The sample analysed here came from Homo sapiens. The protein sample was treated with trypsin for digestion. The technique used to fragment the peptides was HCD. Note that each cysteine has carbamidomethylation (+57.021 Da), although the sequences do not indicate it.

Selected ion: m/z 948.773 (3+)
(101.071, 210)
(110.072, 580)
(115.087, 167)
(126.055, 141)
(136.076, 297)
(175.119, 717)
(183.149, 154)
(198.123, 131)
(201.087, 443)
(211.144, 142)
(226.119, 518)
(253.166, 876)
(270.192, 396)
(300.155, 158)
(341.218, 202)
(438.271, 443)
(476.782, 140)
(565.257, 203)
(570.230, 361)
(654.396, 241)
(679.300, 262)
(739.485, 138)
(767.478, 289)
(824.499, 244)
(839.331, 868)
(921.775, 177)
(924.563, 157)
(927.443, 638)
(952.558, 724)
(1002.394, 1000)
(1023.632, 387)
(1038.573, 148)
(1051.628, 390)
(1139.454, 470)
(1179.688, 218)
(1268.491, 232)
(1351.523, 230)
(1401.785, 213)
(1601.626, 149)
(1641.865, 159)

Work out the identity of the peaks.
ion	m/z
imm(Q)	101.071
imm(H)	110.072
imm(Y)	136.076
y1	175.119
int(PI-CO)	183.149
int(PI)	211.144
b2-NH3	253.166
b2	270.192
b9++	476.782
y5	565.257
y9++	570.230
b6	654.396
y6	679.300
a7	739.485
b7	767.478
b8	824.499
y7	839.331
a9	924.563
prec-CH4SO+++	927.443
b9	952.558
y8	1002.394
a10	1023.632
b10	1051.628
y9	1139.454
b11	1179.688
y10	1268.491
y13-CH4SO	1601.626
b15-CH4SO	1641.865

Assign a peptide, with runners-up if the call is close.
IRPISSIGQVQSYM(+15.99)EHYCNSSTDR
Probability correct: 0.99
Alternatives: nothing close
Apparently also in the isolation window: AEVEPQPQPEPTPVREEIKPPPPPLPPHPATPPPK (4+), giving b2 201.087, b3 300.155, y3 341.218, y4 438.271, y10 1038.573